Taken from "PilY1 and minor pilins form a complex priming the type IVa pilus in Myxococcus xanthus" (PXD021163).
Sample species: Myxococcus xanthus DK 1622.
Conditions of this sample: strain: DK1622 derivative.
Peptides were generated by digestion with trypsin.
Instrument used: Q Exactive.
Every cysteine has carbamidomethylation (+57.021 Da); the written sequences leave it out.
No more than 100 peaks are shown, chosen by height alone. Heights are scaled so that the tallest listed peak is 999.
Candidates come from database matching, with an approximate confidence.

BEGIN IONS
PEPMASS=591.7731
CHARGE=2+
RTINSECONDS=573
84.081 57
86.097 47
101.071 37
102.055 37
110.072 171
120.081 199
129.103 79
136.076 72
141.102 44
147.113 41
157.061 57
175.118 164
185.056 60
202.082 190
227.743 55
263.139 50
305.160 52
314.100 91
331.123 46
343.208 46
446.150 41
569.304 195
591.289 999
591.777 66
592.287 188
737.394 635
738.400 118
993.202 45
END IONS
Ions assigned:
y1 175.12
y3 343.21
y5 569.30
y7 737.39
b2 202.08
b3 331.12
b4 446.15
b2-NH3 185.06
b3-NH3 314.10
imm. E 102.06
y7 isotope 738.40
Proposed peptide: SNEDPAPEAPR 0.99
Mods: none
Theoretical neutral mass: 1181.5313 Da
Mass error: +0.3 ppm
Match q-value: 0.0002
Protein match: Uncharacterized protein (MXAN_7418, Q1CVP9)
Protein positions: 32-42
Protein's organism: Myxococcus xanthus
Observed mass: 1181.532 Da